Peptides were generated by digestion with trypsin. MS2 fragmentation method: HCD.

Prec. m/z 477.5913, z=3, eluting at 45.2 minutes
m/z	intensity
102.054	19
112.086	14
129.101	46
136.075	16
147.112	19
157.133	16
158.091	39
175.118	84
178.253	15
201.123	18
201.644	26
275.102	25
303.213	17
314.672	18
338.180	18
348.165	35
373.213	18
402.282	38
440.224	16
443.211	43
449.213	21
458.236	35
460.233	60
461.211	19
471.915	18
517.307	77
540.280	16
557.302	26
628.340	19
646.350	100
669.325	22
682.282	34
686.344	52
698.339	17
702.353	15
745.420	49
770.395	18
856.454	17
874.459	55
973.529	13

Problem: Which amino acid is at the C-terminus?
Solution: R, that is, arginine.

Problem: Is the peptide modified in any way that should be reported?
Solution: Nope.

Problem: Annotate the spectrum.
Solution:
immonium E 102.054
immonium R-NH3 112.086
y1-NH3+ 158.091
y1+ 175.118
int. TV 201.123
y3++ 201.644
y2+ 303.213
y5-H2O++ 314.672
y6++ 373.213
y3+ 402.282
b4-H2O+ 440.224
int. VEDV 443.211
b8-NH3++ 449.213
b4+ 458.236
parent-NH3+++ 471.915
y4+ 517.307
b5-NH3+ 540.280
b5+ 557.302
y5-H2O+ 628.340
y5+ 646.350
b6-NH3+ 669.325
b6+ 686.344
y6+ 745.420
y7-H2O+ 856.454
y7+ 874.459
y8+ 973.529

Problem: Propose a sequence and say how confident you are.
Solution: KNNTVEVEDVKR
How sure: 99%

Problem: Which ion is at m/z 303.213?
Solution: At m/z 303.213: y2+, corresponding to the last 2 residues (KR), charge 1+.

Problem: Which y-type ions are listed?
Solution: y1, y2, y3, y4, y5, y6, y7 and y8.

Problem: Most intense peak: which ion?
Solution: m/z 646.350: y5+, the last 5 residues (EDVKR), charge 1+.